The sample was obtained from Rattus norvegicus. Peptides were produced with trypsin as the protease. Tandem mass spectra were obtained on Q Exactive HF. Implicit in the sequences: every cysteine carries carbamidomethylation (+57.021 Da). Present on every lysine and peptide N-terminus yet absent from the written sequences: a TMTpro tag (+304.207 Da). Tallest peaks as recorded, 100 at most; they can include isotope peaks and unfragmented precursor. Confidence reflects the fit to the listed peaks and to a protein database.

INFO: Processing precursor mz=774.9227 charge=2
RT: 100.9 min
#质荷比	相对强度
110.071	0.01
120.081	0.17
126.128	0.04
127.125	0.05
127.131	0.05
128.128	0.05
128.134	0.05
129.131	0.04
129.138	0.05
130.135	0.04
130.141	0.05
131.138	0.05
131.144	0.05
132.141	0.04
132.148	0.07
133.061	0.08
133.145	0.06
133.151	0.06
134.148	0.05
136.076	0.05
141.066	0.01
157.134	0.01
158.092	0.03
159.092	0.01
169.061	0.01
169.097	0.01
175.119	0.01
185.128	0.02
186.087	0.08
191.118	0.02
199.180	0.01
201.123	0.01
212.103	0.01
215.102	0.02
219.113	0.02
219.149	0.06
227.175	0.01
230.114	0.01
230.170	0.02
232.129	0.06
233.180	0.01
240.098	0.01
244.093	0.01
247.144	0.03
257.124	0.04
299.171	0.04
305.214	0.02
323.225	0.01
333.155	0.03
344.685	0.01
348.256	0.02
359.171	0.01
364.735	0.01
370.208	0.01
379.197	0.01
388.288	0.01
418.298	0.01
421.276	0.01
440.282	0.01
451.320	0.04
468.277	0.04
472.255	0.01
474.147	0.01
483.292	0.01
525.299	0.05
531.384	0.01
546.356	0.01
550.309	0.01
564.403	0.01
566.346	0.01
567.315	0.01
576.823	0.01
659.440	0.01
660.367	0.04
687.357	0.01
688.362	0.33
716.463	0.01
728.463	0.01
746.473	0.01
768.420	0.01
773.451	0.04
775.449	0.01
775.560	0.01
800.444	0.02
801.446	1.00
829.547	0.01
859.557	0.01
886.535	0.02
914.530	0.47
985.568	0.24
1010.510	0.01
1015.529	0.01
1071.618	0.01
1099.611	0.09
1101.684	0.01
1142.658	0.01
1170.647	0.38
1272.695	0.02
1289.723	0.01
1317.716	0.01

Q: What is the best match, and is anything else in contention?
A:
- YGYLLANAFVN	0.99

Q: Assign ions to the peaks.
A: 120.081 imm. F, 126.128 reporter, 127.125 reporter, 127.131 reporter, 128.128 reporter, 128.134 reporter, 129.131 reporter, 129.138 reporter, 130.135 reporter, 130.141 reporter, 131.138 reporter, 131.144 reporter, 132.141 reporter, 132.148 reporter, 133.145 reporter, 133.151 reporter, 134.148 reporter, 136.076 imm. Y, 157.134 internal LA-CO, 158.092 internal AN-CO, 185.128 internal LA, 186.087 internal AN, 191.118 internal AF-CO, 199.180 internal LL-CO, 215.102 y2-NH3, 219.113 internal AF, 219.149 internal FV-CO, 227.175 internal LL, 232.129 y2, 247.144 internal FV, 257.124 internal ANA, 299.171 internal LAN, 305.214 cleaved tag, 333.155 internal NAF, 370.208 internal LANA, 379.197 y3, 440.282 a1, 468.277 b1, 525.299 b2, 660.367 a3, 688.362 b3, 773.451 a4, 801.446 b4, 886.535 a5, 914.530 b5, 985.568 b6, 1071.618 a7, 1099.611 b7, 1142.658 a8, 1170.647 b8, 1289.723 a9, 1317.716 b9

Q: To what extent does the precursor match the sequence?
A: We calculate m/z 774.9227, so the error is 0.0 ppm.

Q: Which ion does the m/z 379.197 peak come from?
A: The peak at m/z 379.197 is assigned to y3, which represents the last 3 residues (FVN), charge 1+.

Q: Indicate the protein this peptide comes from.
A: Neuronal cell adhesion molecule (Nrcam, P97686), residues 438 to 448 (shared; other genes: 4).

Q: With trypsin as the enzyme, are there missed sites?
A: The peptide contains none.